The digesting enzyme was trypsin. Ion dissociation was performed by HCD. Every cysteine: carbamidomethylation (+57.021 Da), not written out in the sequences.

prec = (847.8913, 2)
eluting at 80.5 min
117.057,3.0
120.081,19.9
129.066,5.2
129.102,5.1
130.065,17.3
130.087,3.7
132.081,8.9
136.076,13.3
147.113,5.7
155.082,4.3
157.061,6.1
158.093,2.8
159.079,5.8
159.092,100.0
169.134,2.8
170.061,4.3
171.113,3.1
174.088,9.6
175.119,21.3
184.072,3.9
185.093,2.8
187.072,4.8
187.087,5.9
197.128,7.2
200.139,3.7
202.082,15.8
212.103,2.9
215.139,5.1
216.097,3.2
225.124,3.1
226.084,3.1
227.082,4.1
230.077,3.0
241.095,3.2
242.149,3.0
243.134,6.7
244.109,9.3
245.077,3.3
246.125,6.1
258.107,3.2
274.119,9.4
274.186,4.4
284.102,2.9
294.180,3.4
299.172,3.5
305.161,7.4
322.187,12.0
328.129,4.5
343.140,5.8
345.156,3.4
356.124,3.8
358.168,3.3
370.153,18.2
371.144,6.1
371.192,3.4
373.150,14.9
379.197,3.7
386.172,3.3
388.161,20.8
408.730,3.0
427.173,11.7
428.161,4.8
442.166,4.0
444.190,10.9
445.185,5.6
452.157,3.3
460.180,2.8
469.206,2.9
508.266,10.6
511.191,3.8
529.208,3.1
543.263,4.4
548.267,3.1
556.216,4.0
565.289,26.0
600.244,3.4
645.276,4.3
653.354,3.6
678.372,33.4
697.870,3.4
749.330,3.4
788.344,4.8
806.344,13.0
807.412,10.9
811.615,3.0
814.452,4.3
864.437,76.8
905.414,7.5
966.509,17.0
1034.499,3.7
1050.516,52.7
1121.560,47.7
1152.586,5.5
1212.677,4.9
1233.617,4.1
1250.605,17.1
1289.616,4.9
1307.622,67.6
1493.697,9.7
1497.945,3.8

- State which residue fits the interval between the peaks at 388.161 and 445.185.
  Between the peaks lies a gap of 57.024, matching glycine (G), for which the residue mass is 57.021.

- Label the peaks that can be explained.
  175.119 y1+ +R; 322.187 y2+ +F; 508.266 y3+ +W; 565.289 y4+ +G; 678.372 y5+ +L; 807.412 y6+ +E; 864.437 y7+ +G; 1050.516 y8+ +W; 1121.560 y9+ +A; 1250.605 y10+ +E; 1307.622 y11+ +G; 1493.697 y12+ +W; 202.082 b2+ +NS; 388.161 b3+ +W; 445.185 b4+ +G; 158.093 y1-NH3+; 305.161 y2-NH3+; 548.267 y4-NH3+; 1289.616 y11-H2O+; 184.072 b2-H2O+; 370.153 b3-H2O+; 427.173 b4-H2O+; 428.161 b4-NH3+; 556.216 b5-H2O+; 174.088 a2+; 171.113 int(LG); 187.072 int(GE); 215.139 int(EL-CO); 225.124 int(EL-H2O); 243.134 int(EL); 244.109 int(WG); 246.125 int(SW-CO); 258.107 int(GEA); 274.119 int(SW); 373.150 int(WGE); 444.190 int(WGEA); 460.180 int(SWGE); 120.081 Imm-F; 159.092 Imm-W

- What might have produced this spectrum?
  NSWGEAWGELGWFR, 0.99

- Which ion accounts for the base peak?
  The peak at m/z 159.092 belongs to Imm-W, i.e. the immonium ion of tryptophan.

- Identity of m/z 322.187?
  At m/z 322.187: y2+, corresponding to the last 2 residues (FR), charge 1+.

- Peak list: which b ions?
  b2, b3 and b4.